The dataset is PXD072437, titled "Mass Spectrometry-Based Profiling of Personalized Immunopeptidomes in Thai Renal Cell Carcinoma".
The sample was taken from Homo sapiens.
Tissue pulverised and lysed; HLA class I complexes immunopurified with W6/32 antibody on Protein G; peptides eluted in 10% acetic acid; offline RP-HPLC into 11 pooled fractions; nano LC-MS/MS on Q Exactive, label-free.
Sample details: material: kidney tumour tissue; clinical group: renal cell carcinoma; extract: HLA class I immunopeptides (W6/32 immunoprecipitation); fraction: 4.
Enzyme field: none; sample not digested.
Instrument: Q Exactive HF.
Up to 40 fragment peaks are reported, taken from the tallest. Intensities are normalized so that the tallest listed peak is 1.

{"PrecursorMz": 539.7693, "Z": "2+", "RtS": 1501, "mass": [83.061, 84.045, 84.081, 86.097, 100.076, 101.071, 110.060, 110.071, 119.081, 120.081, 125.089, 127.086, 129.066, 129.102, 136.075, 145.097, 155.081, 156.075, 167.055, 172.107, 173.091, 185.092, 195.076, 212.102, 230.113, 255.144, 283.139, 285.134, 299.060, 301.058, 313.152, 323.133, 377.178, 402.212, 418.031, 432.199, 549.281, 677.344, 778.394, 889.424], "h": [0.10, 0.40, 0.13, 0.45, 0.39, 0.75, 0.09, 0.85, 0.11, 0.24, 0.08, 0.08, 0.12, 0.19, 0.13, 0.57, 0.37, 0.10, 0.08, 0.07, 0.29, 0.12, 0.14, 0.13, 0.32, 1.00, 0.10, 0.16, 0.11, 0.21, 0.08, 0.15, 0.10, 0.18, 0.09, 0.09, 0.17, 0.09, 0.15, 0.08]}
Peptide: ATQTQFFHV
Match confidence: 0.99
Modified residues: none
Cleavages seen: 6 of 8
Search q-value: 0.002
Order not shown by the fragments: A1-T2, H8-V9
Assigned peaks:
m/z 84.045: immonium Q-NH3
m/z 100.076: y1-H2O
m/z 101.071: immonium Q
m/z 110.071: immonium H
m/z 120.081: immonium F
m/z 145.097: a2
m/z 155.081: b2-H2O
m/z 173.091: b2
m/z 212.102: int(TQ-H2O)
m/z 230.113: int(TQ)
m/z 255.144: y2
m/z 283.139: b3-H2O
m/z 285.134: int(FH)
m/z 402.212: y3
m/z 432.199: int(FFH)
m/z 549.281: y4
m/z 677.344: y5
m/z 778.394: y6
m/z 889.424: y7-NH3